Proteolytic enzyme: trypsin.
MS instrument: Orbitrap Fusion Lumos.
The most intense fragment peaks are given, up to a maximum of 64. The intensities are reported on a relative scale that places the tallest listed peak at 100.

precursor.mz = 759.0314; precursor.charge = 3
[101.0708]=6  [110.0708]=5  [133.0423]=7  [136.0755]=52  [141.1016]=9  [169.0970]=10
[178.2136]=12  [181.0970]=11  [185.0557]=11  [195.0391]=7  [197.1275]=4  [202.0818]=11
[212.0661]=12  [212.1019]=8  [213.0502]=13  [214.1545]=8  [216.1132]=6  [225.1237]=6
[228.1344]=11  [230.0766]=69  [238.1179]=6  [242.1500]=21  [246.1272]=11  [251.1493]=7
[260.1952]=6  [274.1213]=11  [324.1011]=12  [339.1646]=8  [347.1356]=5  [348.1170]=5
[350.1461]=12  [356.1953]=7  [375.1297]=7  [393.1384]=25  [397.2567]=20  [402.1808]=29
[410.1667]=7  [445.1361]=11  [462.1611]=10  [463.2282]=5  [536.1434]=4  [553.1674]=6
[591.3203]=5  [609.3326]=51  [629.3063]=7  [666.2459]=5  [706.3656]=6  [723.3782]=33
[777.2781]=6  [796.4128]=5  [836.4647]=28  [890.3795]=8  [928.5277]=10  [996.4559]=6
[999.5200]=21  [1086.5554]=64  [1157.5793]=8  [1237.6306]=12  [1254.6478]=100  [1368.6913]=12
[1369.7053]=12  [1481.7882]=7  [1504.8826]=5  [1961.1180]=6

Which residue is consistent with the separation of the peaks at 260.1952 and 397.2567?
The spacing of 137.0615 matches histidine (H), whose residue mass is 137.0589.

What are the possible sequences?
DNYC(cam)LQINPASYINPDHLK [0.99]

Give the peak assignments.
260.1952 -> y2+; 397.2567 -> y3+; 609.3326 -> y5+; 723.3782 -> y6+; 836.4647 -> y7+; 999.5200 -> y8+; 1086.5554 -> y9+; 1157.5793 -> y10+; 1254.6478 -> y11+; 1368.6913 -> y12+; 1481.7882 -> y13+; 230.0766 -> b2+; 393.1384 -> b3+; 553.1674 -> b4+; 666.2459 -> b5+; 591.3203 -> y5-H2O+; 706.3656 -> y6-NH3+; 1237.6306 -> y11-NH3+; 796.4128 -> y14-H2O++; 212.0661 -> b2-H2O+; 213.0502 -> b2-NH3+; 375.1297 -> b3-H2O+; 536.1434 -> b4-NH3+; 777.2781 -> b6-NH3+; 890.3795 -> b7-NH3+; 202.0818 -> a2+; 141.1016 -> PA-CO internal; 169.0970 -> PA internal; 212.1019 -> NP internal; 214.1545 -> LQ-CO internal; 228.1344 -> IN internal; 242.1500 -> LQ internal; 246.1272 -> C(cam)L-CO internal; 251.1493 -> HL internal; 274.1213 -> C(cam)L internal; 324.1011 -> YC(cam) internal; 350.1461 -> PDH internal; 402.1808 -> C(cam)LQ internal; 463.2282 -> PDHL internal; 101.0708 -> Q immonium; 110.0708 -> H immonium; 133.0423 -> C(cam) immonium; 136.0755 -> Y immonium; 1369.7053 -> y12+ iso1